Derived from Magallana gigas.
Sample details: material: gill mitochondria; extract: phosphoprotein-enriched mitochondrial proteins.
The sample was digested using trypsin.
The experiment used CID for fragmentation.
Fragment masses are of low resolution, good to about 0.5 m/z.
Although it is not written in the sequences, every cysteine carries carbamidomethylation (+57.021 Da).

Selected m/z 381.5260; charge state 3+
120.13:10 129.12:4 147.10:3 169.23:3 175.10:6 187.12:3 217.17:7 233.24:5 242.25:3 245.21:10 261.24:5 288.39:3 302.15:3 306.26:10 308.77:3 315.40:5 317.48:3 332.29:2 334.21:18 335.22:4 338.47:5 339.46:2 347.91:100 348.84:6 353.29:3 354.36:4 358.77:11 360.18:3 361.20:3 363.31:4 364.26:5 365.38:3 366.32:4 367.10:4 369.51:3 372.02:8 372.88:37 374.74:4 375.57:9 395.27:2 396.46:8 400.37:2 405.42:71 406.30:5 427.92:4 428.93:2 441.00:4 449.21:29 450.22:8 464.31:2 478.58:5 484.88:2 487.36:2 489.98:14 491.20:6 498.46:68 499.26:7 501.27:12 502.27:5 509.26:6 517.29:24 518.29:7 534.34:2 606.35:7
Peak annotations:
347.91	y6^2
405.42	y7^2
498.46	y8^2
449.21	b3
334.21	b2
489.98	b8-H2O^2 or y8-NH3^2
120.13	imm(F)
306.26	a2
375.57	prec-H2O^3
450.22	b3+i
509.26	y4
147.10	y1
395.27	y3
Hits: {"FWDGKNFTK": "probable, 95%"}
Modifications: none
Precursor error: +0.5 ppm
Intensity explained: 55%
Backbone bonds with an ion: 6 of 8
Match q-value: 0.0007
Neutral mass: 1141.556 Da
Order taken from the database: G4-K5, F7-T8